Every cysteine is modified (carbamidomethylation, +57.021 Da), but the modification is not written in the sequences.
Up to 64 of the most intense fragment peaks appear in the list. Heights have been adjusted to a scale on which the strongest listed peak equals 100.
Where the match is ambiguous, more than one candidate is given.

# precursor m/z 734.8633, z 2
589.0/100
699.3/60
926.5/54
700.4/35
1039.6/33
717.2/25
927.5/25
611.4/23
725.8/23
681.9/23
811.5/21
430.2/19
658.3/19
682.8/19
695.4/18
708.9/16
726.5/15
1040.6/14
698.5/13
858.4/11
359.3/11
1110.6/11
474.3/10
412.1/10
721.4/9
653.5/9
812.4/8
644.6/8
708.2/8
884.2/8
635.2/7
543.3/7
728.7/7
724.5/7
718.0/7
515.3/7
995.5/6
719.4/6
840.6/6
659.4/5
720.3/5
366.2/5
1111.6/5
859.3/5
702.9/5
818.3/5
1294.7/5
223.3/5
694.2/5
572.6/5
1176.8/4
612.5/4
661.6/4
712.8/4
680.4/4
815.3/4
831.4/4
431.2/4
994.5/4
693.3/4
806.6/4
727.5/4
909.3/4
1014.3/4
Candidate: YEHIDSLHDALR
Confidence: 0.99
Lower-ranked matches: none found
Modified residues: none
Chemical formula: C64H97N19O21
Theoretical neutral mass: 1467.7106 Da
Precursor mass error: +1.0 ppm
Share of listed intensity explained: 57%
Backbone bonds with an ion: 10 of 11
Source protein: Arginine deiminase (arcA, A0AAC9W1L8)
Taxon: Eubacterium limosum
Neutral mass: 1467.712 Da
Residues whose order the peaks leave open: A10-L11
Ion assignments: 359.3 y3; 474.3 y4; 611.4 y5; 724.5 y6; 811.5 y7; 926.5 y8; 1039.6 y9; 1176.8 y10; 589.0 y10²⁺; 653.5 y11²⁺; 430.2 b3; 543.3 b4; 658.3 b5; 858.4 b7; 995.5 b8; 1110.6 b9; 1294.7 b11; 644.6 y11-H2O²⁺; 412.1 b3-H2O; 840.6 b7-H2O; 515.3 a4; 725.8 prec-H2O²⁺; 431.2 b3 M+1; 612.5 y5 M+1; 659.4 b5 M+1; 812.4 y7 M+1; 859.3 b7 M+1; 927.5 y8 M+1; 1040.6 y9 M+1; 1111.6 b9 M+1

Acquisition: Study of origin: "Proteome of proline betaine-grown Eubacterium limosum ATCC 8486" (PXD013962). Sample source (organism): Eubacterium limosum. The proteins had been digested by trypsin. MS/MS acquired on Orbitrap Fusion. Fragment m/z values are accurate only to about 0.5.